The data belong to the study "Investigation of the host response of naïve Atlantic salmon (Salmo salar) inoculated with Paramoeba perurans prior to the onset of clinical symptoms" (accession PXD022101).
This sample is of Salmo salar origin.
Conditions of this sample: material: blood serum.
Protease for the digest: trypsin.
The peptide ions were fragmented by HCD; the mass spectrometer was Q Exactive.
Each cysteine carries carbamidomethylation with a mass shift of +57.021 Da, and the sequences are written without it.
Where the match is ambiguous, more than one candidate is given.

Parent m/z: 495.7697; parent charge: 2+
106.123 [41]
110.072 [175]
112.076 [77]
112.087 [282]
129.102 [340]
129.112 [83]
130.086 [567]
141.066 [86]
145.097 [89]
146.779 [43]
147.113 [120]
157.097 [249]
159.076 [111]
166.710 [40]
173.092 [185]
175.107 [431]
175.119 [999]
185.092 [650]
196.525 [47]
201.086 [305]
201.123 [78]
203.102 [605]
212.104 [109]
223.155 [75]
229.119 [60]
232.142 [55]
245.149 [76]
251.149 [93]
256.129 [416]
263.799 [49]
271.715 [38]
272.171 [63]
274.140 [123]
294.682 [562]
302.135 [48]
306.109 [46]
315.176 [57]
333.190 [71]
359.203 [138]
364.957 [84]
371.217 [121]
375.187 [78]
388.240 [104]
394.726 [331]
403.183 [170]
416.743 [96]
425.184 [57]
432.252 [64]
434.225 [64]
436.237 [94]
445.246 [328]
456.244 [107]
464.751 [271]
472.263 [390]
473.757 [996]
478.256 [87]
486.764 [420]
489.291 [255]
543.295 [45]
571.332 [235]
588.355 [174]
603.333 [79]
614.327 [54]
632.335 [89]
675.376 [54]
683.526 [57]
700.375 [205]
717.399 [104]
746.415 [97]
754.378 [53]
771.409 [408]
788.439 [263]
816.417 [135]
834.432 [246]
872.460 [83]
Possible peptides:
- TTAEVTGRR [99%]
PTMs: none; Elemental formula: C39H71N15O15; Monoisotopic mass: 989.5254 Da; Mass error: -0.6 ppm; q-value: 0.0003; Protein: Cystein proteinase inhibitor protein salarin (salarin, Q70SU8); Order not shown by the fragments: G7-R8
Annotated peaks: {"immonium R-NH3": 112.087, "immonium R": 129.112, "internal TG-H2O": 141.066, "internal TA-CO": 145.097, "internal TG": 159.076, "internal TA": 173.092, "a(2)": 175.107, "y(1)": 175.119, "b(2)-H2O": 185.092, "internal AE": 201.086, "internal VT": 201.123, "b(2)": 203.102, "internal EV": 229.119, "y(4)²⁺": 245.149, "b(3)-H2O": 256.129, "b(3)": 274.140, "y(5)²⁺": 294.682, "internal TAE": 302.135, "internal TGR": 315.176, "y(6)²⁺": 359.203, "y(3)-NH3": 371.217, "a(4)": 375.187, "y(3)": 388.240, "y(7)²⁺": 394.726, "b(4)": 403.183, "y(8)-H2O²⁺": 436.237, "y(8)²⁺": 445.246, "y(4)-NH3": 472.263, "p-H2O²⁺": 486.764, "y(4)": 489.291, "y(5)-NH3": 571.332, "y(5)": 588.355, "y(6)-NH3": 700.375, "y(6)": 717.399, "y(7)-NH3": 771.409, "y(7)": 788.439, "b(8)": 816.417, "y(8)-NH3": 872.460}